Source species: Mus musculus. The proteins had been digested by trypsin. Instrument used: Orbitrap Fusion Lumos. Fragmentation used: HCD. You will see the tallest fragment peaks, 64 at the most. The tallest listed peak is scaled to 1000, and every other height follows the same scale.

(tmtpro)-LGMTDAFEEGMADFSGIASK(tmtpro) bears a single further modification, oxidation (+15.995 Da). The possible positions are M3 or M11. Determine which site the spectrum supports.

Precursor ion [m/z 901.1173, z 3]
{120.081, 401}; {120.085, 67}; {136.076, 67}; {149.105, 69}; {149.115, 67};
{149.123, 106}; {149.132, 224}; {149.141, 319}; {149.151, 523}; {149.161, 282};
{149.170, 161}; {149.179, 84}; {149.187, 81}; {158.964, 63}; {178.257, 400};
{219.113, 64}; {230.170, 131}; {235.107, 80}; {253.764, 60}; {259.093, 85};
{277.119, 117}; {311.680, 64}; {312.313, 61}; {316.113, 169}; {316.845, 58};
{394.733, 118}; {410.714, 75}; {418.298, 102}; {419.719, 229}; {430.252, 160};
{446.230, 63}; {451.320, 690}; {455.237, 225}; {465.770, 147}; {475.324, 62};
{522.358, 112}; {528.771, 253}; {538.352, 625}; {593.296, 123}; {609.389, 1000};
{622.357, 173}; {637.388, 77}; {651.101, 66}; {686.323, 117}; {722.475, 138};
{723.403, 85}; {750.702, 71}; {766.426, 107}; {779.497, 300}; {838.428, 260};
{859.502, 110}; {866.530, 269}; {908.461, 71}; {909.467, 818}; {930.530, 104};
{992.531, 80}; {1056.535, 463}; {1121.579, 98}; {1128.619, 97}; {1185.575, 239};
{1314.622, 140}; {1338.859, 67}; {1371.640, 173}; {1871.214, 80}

M3 carries the modification: (tmtpro)-LGM(ox)TDAFEEGMADFSGIASK(tmtpro). Judged by b5 at 838.428, b6 at 909.467 and b7 at 1056.535, the fit is to M3 and not to M11.

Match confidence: confident, 99%
Fragment ions: 120.081 = imm F; 219.113 = int AF; 235.107 = int FS; 259.093 = int EE; 277.119 = int FE; 316.113 = int EEG; 418.298 = b1; 451.320 = y1; 475.324 = b2; 538.352 = y2; 609.389 = y3; 622.357 = b3; 722.475 = y4; 723.403 = b4; 779.497 = y5; 838.428 = b5; 866.530 = y6; 909.467 = b6; 992.531 = b7-CH4SO; 1056.535 = b7; 1121.579 = b8-CH4SO; 1128.619 = y8; 1185.575 = b8; 1314.622 = b9; 1371.640 = b10